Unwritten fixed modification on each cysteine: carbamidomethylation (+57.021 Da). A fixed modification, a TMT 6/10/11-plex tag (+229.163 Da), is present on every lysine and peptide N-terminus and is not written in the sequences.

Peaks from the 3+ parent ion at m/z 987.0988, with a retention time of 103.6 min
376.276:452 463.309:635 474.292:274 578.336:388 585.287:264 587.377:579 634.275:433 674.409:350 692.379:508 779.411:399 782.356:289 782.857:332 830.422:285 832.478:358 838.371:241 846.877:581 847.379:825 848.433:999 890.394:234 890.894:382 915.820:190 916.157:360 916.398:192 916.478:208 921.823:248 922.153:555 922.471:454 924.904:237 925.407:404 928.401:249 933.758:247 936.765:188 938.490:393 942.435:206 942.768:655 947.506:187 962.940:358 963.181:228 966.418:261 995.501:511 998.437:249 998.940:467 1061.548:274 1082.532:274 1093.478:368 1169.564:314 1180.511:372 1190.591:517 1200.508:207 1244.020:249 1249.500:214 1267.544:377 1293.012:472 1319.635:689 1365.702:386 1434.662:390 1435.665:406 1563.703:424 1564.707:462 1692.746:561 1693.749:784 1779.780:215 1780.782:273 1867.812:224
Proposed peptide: PFLSSADNEEDEESSFS[+79.9663]SNDSK (80%); PFLSSADNEEDEESSFSS[+79.9663]NDSK (20%)
Same sequence; the site is what is uncertain.
Species: Plasmodium falciparum
Peak assignments for the leading candidate:
376.28  y1
463.31  y2
474.29  b2
578.34  y3
585.29  y9-H3PO4++
587.38  b3
634.28  y9++
674.41  b4
692.38  y4
779.41  y5
832.48  b6
848.43  y6-H3PO4
928.40  y6-H2O
947.51  b7
995.50  y7-H3PO4
1061.55  b8
1082.53  y8-H3PO4
1093.48  y7
1169.56  y9-H3PO4
1180.51  y8
1190.59  b9
1267.54  y9
1319.64  b10
1434.66  b11
1435.67  b11 13C
1563.70  b12
1564.71  b12 13C
1692.75  b13
1693.75  b13 13C
1779.78  b14
1780.78  b14 13C

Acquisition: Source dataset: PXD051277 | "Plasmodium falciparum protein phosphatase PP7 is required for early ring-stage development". Sample source (organism): Plasmodium falciparum 3D7. Sample conditions: strain: 3D7 DiCre PP7-HA:loxP; material: schizonts (saponin-lysed parasite pellet); medium: RPMI 1640 with Albumax II in human erythrocytes; extract: SMOAC phosphopeptide enrichment, basic reversed-phase fractionation; tmt channels: vehicle (DMSO) vs rapamycin-induced PP7 disruption, 5 each; fraction: fraction 4. Enzyme: trypsin. The mass spectrometer used was Orbitrap Eclipse, with CID as the fragmentation method.